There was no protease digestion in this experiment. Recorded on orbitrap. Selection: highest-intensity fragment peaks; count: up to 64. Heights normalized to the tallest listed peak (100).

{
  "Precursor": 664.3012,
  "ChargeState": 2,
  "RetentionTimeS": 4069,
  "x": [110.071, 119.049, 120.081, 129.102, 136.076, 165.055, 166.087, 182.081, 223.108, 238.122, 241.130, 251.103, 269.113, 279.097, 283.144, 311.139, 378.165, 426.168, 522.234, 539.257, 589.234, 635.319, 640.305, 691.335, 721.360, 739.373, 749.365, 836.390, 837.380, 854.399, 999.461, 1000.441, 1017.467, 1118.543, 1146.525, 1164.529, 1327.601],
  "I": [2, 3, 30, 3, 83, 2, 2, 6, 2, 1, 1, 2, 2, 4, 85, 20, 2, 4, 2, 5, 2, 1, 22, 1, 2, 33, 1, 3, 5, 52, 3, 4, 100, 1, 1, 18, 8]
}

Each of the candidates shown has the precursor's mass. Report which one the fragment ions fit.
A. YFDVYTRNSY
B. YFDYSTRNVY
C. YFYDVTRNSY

Answer: C (YFYDVTRNSY).

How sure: secure, 99%
Assignments: 182.08 [y1]; 269.11 [y2]; 539.26 [y4]; 640.31 [y5]; 739.37 [y6]; 854.40 [y7]; 1017.47 [y8]; 1164.53 [y9]; 311.14 [b2]; 589.23 [b4]; 1146.53 [b9]; 251.10 [y2-H2O]; 522.23 [y4-NH3]; 721.36 [y6-H2O]; 836.39 [y7-H2O]; 837.38 [y7-NH3]; 999.46 [y8-H2O]; 1000.44 [y8-NH3]; 283.14 [a2]; 1327.60 [parent]; 279.10 [int YD]; 378.17 [int YDV]; 426.17 [int FYD]; 120.08 [immonium F]; 136.08 [immonium Y]